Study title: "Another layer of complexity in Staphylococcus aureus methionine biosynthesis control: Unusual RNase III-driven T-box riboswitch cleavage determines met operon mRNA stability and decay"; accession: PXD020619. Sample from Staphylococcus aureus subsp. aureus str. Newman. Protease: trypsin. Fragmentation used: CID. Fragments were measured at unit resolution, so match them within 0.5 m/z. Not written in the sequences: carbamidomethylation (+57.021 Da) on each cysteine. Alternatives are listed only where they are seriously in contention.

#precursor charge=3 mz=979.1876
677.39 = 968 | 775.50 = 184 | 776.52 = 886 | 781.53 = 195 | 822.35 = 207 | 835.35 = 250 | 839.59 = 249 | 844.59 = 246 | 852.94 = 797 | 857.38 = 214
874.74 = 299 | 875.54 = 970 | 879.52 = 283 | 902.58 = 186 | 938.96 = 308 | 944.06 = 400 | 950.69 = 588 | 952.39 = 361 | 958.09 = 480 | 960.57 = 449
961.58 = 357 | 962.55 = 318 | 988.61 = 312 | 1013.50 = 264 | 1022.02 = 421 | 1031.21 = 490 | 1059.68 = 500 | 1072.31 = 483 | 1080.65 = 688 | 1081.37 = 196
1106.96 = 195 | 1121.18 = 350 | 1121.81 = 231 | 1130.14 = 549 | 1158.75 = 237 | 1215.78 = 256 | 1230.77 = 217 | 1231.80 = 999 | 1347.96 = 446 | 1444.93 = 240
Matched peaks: 677.39 [y6] | 776.52 [y7 +V] | 875.54 [y8 +V] | 988.61 [y9 +I] | 1059.68 [y10 +A] | 1231.80 [y12 +GD] | 1444.93 [y14 +NV] | 879.52 [b9] | 852.94 [b17^2] | 938.96 [b19^2 +GD] | 1031.21 [b21^2 +AI] | 1080.65 [b22^2 +V] | 1130.14 [b23^2 +V] | 1158.75 [b24^2 +G] | 1215.78 [b25^2 +N] | 1347.96 [b27^2 +TY] | 960.57 [b10-H2O]
First choice: SR[Label:13C(6)15N(4)]GPSASLLVQNGTLNVGDAIVVGNTYGR[Label:13C(6)15N(4)] [90%]
Modifications: a heavy SILAC label on R2 and a heavy SILAC label on R29 | Formula: C112[13C]12H207N31[15N]8O42 | Monoisotopic mass: 2934.5426 Da | Error: -0.6 ppm | Share of listed intensity explained: 58% | Bonds covered: 11 of 28 | Protein's organism: Staphylococcus aureus | Order taken from the database: S1-L9, V10-L15, N16-V17, G18-D19, T26-Y27, G28-R29